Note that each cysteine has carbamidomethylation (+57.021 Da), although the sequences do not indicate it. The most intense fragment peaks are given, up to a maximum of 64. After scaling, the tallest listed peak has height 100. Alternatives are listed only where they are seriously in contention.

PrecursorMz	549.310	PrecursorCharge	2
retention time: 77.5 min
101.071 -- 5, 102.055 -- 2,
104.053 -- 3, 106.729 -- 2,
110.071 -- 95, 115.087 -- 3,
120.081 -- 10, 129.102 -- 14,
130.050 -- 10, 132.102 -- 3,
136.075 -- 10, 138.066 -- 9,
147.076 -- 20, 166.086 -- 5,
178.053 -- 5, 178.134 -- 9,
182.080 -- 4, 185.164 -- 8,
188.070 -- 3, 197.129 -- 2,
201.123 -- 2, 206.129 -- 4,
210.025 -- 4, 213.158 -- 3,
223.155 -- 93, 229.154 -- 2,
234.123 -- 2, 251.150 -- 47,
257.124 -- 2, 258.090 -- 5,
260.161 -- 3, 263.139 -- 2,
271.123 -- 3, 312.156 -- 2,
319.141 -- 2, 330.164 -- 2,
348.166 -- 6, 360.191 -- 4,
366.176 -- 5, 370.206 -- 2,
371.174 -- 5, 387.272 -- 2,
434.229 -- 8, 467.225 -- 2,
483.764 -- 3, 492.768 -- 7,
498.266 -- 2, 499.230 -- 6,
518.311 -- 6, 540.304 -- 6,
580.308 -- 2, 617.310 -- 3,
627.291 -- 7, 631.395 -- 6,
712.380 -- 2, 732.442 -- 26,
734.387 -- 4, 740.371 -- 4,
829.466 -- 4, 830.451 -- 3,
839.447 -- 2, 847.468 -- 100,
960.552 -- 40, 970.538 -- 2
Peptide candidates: {"HIDTIMRVL": "firm"}
Elemental formula: C48H84N14O13S
Backbone bonds with an ion: 8 of 8
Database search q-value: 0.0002
From protein: AP-1 complex subunit gamma-1 (AP1G1, O43747)
Protein positions: 418-426
Measured neutral mass: 1096.605 Da
Residues whose order the peaks leave open: none
Assignments:
101.071 -- 5 (?), 102.055 -- 2 (?),
104.053 -- 3 (M immonium), 106.729 -- 2 (?),
110.071 -- 95 (H immonium), 115.087 -- 3 (?),
120.081 -- 10 (?), 129.102 -- 14 (?),
130.050 -- 10 (?), 132.102 -- 3 (y1),
136.075 -- 10 (?), 138.066 -- 9 (?),
147.076 -- 20 (?), 166.086 -- 5 (?),
178.053 -- 5 (?), 178.134 -- 9 (?),
182.080 -- 4 (?), 185.164 -- 8 (?),
188.070 -- 3 (?), 197.129 -- 2 (?),
201.123 -- 2 (?), 206.129 -- 4 (?),
210.025 -- 4 (?), 213.158 -- 3 (y2-H2O),
223.155 -- 93 (a2), 229.154 -- 2 (?),
234.123 -- 2 (?), 251.150 -- 47 (b2),
257.124 -- 2 (?), 258.090 -- 5 (?),
260.161 -- 3 (?), 263.139 -- 2 (?),
271.123 -- 3 (?), 312.156 -- 2 (int(IDT-H2O)),
319.141 -- 2 (?), 330.164 -- 2 (int(IDT)),
348.166 -- 6 (b3-H2O), 360.191 -- 4 (?),
366.176 -- 5 (b3), 370.206 -- 2 (?),
371.174 -- 5 (?), 387.272 -- 2 (y3),
434.229 -- 8 (b7^2), 467.225 -- 2 (b4),
483.764 -- 3 (b8^2), 492.768 -- 7 (?),
498.266 -- 2 (?), 499.230 -- 6 (?),
518.311 -- 6 (y4), 540.304 -- 6 (precursor-H2O^2),
580.308 -- 2 (b5), 617.310 -- 3 (?),
627.291 -- 7 (?), 631.395 -- 6 (y5),
712.380 -- 2 (?), 732.442 -- 26 (y6),
734.387 -- 4 (?), 740.371 -- 4 (?),
829.466 -- 4 (y7-H2O), 830.451 -- 3 (?),
839.447 -- 2 (?), 847.468 -- 100 (y7),
960.552 -- 40 (y8), 970.538 -- 2 (?)

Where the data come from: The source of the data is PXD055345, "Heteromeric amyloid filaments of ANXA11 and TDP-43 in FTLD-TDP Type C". Sampled organism(s): Homo sapiens. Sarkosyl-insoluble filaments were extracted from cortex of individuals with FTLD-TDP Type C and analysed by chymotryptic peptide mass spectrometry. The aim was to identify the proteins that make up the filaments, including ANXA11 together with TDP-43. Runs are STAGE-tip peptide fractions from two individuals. Experimental condition: material: prefrontal cortex, sarkosyl-insoluble filament extract; clinical group: FTLD-TDP type C; extract: sarkosyl-insoluble, chymotrypsin digest; fraction: 1. Digestion protease: chymotrypsin. MS/MS on Q Exactive Plus, fragmentation by HCD.